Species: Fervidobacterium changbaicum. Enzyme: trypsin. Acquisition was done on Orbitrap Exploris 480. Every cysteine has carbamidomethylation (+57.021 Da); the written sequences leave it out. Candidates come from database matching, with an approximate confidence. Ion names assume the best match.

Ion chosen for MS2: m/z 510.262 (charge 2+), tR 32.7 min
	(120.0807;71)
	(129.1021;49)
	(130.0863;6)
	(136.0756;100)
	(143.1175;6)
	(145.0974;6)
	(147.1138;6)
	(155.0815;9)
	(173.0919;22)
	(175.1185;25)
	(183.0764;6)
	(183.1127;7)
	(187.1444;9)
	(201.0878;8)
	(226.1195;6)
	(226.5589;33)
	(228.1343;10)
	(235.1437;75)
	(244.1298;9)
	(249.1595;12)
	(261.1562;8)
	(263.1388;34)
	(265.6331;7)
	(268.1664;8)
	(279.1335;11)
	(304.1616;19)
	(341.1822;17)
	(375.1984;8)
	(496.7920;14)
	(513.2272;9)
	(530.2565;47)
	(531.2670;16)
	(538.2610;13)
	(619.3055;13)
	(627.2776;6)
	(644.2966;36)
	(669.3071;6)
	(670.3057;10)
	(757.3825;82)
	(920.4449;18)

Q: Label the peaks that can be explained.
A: 175.12 is y1 +R, 304.16 is y2 +E, 530.26 is y4 +PE, 265.63 is y4²⁺, 644.30 is y5 +N, 757.38 is y6 +L, 920.44 is y7 +Y, 263.14 is b2 +VY, 513.23 is y4-NH3, 627.28 is y5-NH3, 235.14 is a2, 228.13 is int. LN, 136.08 is immonium Y

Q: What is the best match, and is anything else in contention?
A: VYLNPEER - near certain, 99%